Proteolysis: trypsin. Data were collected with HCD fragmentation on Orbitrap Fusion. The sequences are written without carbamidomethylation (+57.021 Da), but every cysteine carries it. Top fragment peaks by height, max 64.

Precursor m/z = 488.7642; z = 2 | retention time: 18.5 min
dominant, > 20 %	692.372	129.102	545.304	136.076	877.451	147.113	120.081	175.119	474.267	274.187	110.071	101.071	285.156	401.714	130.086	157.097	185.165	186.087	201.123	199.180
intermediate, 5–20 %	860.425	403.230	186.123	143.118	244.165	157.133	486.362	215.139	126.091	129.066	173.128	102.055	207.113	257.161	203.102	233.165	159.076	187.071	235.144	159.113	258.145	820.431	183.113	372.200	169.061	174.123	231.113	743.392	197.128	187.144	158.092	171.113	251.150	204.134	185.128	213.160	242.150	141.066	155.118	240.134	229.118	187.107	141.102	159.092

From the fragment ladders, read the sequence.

The 2+ precursor ion, m/z 488.7642, has neutral mass 975.514 Da.

For the y series, read from the C-terminus and start from water plus a proton (19.018):
y1 175.119: +156.101 = R
y2 274.187: +99.068 = V
y3 403.230: +129.043 = E
y4 474.267: +71.037 = A
y5 545.304: +71.037 = A
y6 692.372: +147.068 = F
y7 820.431: +128.059 = Q
y8 877.451: +57.020 = G
The gap from the last y ion to the whole peptide (MH+) is 99.07, which corresponds to V

Starting from a proton (1.007), the b series reads from the N-terminus:
b 157.097: +156.090 = a gap that may be R, or G + V (this step gives no order)
b 285.156: +128.059 = Q

For the matched peptide, VGQFAAEVR, the calculated mass is 975.514 Da.

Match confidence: 0.99
Fragment annotation: {"y6": 692.372, "a2": 129.102, "y5": 545.304, "y8": 877.451, "immonium F": 120.081, "y1": 175.119, "y4": 474.267, "y2": 274.187, "immonium Q": 101.071, "b3": 285.156, "y7-H2O(2+)": 401.714, "b2": 157.097, "int. GQ": 186.087, "int. EV-CO": 201.123, "y8-NH3": 860.425, "y3": 403.230, "immonium E": 102.055, "a3": 257.161, "y7": 820.431, "y1-NH3": 158.092, "int. EV": 229.118}